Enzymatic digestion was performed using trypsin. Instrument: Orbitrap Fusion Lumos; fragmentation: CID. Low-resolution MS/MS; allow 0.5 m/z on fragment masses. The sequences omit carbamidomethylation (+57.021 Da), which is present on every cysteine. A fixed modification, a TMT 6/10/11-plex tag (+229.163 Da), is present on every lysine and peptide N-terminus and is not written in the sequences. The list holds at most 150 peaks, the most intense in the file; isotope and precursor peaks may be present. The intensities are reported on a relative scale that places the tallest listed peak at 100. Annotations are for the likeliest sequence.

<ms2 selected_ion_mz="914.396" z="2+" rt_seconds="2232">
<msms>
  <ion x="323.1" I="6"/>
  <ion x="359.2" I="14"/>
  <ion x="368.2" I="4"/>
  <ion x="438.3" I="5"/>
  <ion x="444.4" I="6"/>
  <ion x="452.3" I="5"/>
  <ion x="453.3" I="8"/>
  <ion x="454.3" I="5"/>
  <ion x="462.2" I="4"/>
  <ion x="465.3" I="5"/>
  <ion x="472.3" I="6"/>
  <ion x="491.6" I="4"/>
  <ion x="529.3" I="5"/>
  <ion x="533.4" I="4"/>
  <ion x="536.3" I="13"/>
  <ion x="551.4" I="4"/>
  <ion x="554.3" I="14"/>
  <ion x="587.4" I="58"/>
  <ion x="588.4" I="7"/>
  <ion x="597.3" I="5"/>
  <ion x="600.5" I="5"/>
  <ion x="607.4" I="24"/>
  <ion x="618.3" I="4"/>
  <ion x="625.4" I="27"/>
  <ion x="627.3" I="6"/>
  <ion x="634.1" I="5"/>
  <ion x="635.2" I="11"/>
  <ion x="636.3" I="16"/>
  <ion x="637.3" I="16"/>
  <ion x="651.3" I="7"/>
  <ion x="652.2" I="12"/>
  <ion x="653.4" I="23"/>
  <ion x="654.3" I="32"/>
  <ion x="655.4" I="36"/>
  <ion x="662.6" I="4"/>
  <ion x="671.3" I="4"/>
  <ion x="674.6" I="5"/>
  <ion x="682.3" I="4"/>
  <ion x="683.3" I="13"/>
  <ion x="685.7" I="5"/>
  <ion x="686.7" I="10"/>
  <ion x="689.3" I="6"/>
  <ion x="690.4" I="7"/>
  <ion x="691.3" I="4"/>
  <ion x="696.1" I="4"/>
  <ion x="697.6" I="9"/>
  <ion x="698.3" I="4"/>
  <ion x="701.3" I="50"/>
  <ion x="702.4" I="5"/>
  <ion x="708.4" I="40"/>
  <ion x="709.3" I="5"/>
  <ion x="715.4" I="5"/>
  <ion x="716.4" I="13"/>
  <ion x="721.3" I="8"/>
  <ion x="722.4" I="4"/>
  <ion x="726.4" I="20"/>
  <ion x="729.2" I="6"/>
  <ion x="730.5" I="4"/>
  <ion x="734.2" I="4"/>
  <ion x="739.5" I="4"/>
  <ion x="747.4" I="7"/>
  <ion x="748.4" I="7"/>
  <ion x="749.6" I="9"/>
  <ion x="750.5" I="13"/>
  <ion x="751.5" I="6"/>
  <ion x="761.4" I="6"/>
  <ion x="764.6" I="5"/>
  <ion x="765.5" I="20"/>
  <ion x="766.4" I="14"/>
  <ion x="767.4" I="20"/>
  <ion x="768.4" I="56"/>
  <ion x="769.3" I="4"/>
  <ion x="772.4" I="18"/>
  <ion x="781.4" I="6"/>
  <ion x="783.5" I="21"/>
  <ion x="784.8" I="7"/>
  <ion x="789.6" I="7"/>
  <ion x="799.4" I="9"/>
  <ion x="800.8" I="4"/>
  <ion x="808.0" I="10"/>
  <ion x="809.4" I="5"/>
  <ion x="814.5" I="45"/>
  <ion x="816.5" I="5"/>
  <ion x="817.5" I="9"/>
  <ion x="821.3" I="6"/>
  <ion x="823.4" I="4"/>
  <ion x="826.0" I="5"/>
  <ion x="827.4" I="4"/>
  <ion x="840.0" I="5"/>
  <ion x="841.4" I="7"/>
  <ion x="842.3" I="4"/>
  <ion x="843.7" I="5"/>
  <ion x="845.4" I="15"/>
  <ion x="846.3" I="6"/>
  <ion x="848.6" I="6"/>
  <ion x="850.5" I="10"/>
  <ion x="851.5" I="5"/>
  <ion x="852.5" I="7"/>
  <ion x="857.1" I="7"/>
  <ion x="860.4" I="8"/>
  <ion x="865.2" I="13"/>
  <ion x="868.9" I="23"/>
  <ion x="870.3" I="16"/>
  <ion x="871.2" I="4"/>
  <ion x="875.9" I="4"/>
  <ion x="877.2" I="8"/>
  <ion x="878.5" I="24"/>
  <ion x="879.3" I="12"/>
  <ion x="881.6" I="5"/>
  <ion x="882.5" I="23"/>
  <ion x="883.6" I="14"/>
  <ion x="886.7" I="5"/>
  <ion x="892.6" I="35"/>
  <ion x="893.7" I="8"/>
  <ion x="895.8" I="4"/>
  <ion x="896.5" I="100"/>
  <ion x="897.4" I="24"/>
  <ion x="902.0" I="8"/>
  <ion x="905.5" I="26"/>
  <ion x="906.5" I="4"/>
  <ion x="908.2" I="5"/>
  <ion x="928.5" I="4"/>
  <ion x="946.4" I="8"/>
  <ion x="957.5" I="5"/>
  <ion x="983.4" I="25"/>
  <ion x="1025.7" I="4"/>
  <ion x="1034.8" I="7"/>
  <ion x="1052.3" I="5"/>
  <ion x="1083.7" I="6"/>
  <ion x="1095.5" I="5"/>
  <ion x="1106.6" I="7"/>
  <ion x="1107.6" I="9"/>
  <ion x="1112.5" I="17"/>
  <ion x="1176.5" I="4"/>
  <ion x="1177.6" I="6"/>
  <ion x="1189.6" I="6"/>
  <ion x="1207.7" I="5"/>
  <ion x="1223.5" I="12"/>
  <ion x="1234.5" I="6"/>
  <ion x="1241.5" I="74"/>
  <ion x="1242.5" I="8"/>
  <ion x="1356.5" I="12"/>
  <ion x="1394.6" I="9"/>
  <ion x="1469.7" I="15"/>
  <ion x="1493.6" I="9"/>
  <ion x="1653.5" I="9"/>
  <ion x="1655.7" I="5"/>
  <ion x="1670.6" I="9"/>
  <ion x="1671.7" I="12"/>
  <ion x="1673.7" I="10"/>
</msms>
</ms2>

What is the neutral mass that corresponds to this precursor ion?
It comes to 1826.777 Da, via (m/z − 1.00728) × 2.

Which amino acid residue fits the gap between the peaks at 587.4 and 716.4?
The gap is 129.0, which matches glutamate (E), residue mass 129.0.

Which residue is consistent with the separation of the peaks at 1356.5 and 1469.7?
A residue mass of 113.1, that of leucine or isoleucine (L/I), matches the observed gap of 113.2.

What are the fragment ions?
[(722.4, "y5"), (882.5, "y6"), (983.4, "y7"), (1112.5, "y8"), (1241.5, "y9"), (1356.5, "y10"), (1469.7, "y11"), (359.2, "b1"), (472.3, "b2"), (587.4, "b3"), (716.4, "b4"), (845.4, "b5"), (946.4, "b6"), (1106.6, "b7"), (1234.5, "b8"), (1394.6, "b9"), (1493.6, "b10"), (1095.5, "y8-NH3"), (1223.5, "y9-H2O"), (827.4, "b5-H2O"), (928.5, "b6-H2O"), (444.4, "a2"), (817.5, "a5"), (905.5, "precursor-H2O++"), (588.4, "b3 M+1"), (846.3, "b5 M+1"), (883.6, "y6 M+1"), (1242.5, "y9 M+1")]

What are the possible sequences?
ELDEETCQCVCR
How sure: 99%

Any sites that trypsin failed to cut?
Missed cleavages: none.

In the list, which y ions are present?
y5, y6, y7, y8, y9, y10 and y11.

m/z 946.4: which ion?
m/z 946.4 corresponds to b6, i.e. the first 6 residues (ELDEET), charge 1+.

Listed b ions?
b1, b2, b3, b4, b5, b6, b7, b8, b9 and b10.